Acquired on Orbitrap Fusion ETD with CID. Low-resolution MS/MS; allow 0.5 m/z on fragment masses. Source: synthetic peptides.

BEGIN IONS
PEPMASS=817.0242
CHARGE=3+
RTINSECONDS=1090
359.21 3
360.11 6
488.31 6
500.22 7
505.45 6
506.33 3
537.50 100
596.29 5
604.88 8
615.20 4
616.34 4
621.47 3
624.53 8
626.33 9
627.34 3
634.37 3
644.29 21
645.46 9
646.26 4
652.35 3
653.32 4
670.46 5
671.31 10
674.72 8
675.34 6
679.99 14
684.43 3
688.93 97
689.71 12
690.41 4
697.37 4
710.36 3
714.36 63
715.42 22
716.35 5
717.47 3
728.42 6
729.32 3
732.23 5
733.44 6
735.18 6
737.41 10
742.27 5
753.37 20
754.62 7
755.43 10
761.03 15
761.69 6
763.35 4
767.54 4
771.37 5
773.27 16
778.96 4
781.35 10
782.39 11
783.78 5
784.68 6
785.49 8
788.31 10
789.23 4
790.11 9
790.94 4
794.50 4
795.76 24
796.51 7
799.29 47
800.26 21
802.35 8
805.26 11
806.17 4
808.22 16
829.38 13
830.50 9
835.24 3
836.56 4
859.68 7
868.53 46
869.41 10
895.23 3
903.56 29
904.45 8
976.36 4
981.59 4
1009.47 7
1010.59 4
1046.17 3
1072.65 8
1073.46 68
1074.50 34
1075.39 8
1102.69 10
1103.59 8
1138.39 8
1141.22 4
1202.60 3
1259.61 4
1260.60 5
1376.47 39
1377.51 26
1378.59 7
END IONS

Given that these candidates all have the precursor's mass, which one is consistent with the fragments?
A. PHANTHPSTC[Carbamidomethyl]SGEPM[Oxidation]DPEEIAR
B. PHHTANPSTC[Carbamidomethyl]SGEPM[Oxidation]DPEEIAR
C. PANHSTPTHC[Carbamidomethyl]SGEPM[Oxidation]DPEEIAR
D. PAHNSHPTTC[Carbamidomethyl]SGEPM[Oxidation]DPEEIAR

D, i.e. PAHNSHPTTC[Carbamidomethyl]SGEPM[Oxidation]DPEEIAR.

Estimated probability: 99%
Peak annotations: y(3) = 359.21 | y(4) = 488.31 | y(9)^2+ = 537.50 | b(6)-18 = 626.33 | b(6) = 644.29 | b(6) 13C = 645.46 | b(13)-18^2+ = 679.99 | b(13)^2+ = 688.93 | y(6)-17 = 697.37 | y(6) = 714.36 | y(6) 13C = 715.42 | b(14)^2+ = 737.41 | y(20)^3+ = 761.03 | y(7) = 829.38 | y(7) 13C = 830.50 | b(16)^2+ = 868.53 | y(16)^2+ = 903.56 | y(8) = 976.36 | y(9) = 1073.46 | y(9) 13C = 1074.50 | b(20)^2+ = 1102.69 | b(21)^2+ = 1138.39 | y(10) = 1202.60 | y(11) = 1259.61 | b(13) = 1376.47 | b(13) 13C = 1377.51